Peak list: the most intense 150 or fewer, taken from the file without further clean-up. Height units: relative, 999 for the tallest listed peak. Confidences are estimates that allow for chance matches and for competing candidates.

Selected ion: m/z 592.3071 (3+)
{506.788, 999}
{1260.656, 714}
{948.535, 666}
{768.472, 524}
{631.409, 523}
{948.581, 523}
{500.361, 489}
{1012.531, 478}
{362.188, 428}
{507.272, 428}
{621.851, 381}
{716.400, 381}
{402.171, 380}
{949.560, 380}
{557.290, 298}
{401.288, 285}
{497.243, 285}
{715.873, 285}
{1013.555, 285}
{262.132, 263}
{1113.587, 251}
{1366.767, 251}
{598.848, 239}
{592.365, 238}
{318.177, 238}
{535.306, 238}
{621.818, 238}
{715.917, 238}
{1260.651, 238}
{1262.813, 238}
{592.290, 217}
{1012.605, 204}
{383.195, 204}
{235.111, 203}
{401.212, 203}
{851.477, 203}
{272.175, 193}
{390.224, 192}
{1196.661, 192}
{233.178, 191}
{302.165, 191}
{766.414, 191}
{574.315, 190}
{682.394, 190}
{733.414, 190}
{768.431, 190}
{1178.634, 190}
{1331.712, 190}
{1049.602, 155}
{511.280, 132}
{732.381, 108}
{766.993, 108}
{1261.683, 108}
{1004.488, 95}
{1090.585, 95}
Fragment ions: 318.177 is internal-GIF; 401.288 is y(3); 402.171 is b(5); 497.243 is b(6)-H2O; 500.361 is y(4); 506.788 is y(8)(2+); 511.280 is y(13)(3+); 557.290 is y(9)(2+); 621.818 is y(10)-H2O(2+); 631.409 is y(5); 715.873 is y(12)(2+); 766.414 is y(13)(2+); 768.472 is y(6); 1012.531 is y(8); 1049.602 is y(9)-CH4SO; 1113.587 is y(9); 1196.661 is y(10)-CH4SO; 1260.656 is y(10); 1366.767 is y(12)-CH4SO
Interpretation: GGETGIFTPM(+15.99)HMVLLR
Estimated confidence: 99%
Calculated monoisotopic mass: 1773.8906 Da
Matched intensity: 44%
Backbone bonds with an ion: 10 of 15
Neutral mass: 1773.899 Da
Residues whose order the peaks leave open: G1-E3, P9-M10, L14-R16

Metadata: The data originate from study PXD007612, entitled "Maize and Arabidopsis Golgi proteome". Species in the dataset: Arabidopsis thaliana and Zea mays. Enzyme used for proteolysis: trypsin. The spectra were recorded on TripleTOF 5600.